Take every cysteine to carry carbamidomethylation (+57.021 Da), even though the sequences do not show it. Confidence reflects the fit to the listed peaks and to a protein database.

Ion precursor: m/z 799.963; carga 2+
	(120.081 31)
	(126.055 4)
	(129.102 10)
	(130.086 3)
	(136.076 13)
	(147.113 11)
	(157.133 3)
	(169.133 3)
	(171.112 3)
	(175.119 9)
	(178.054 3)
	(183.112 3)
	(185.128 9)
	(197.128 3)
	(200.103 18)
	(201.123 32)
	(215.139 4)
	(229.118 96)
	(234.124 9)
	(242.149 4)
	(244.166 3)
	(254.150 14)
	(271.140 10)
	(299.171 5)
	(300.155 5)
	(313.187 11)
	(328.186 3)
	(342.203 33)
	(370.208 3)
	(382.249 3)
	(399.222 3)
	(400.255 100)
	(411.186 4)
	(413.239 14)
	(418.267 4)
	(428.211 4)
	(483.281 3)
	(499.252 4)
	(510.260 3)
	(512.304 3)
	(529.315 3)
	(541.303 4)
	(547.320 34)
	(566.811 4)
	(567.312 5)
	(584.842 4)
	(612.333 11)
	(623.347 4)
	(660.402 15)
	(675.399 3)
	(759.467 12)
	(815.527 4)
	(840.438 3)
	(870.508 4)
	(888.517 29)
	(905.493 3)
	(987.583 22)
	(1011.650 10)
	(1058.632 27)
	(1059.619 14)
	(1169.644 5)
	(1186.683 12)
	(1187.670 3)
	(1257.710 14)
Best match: VEIAQAVEVLFPGVK
Est. probability: 0.99
Lower-ranked matches: nothing close
Modified residues: none
Chemical formula: C75H123N17O21
Theoretical neutral mass: 1597.9079 Da
Bond coverage: 11 of 14
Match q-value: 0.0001
Order not shown by the fragments: V1-E2, P12-V14
Ions assigned:
147.11  y1
400.26  y4
547.32  y5
660.40  y6
759.47  y7
888.52  y8
987.58  y9
1058.63  y10
1186.68  y11
1257.71  y12
229.12  b2
342.20  b3
413.24  b4
541.30  b5
612.33  b6
840.44  b8
129.10  y1-H2O
130.09  y1-NH3
870.51  y8-H2O
1169.64  y11-NH3
584.84  y11-H2O++
201.12  a2
157.13  internal-IA-CO
171.11  internal-AV
185.13  internal-IA
200.10  internal-AQ
254.15  internal-PGV
271.14  internal-AQA
299.17  internal-QAV
300.16  internal-AVE
313.19  internal-IAQ
328.19  internal-VEV
370.21  internal-AQAV
399.22  internal-AVEV
428.21  internal-QAVE
120.08  Imm-F

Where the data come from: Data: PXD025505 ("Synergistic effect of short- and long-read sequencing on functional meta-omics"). Conditions of this sample: organism: human gut metagenome; material: feces; clinical group: healthy; extract: protein fraction from sequential DNA/RNA/protein extraction, in-gel tryptic digest. The peptides come from proteins digested with trypsin. Which instrument? Q Exactive HF.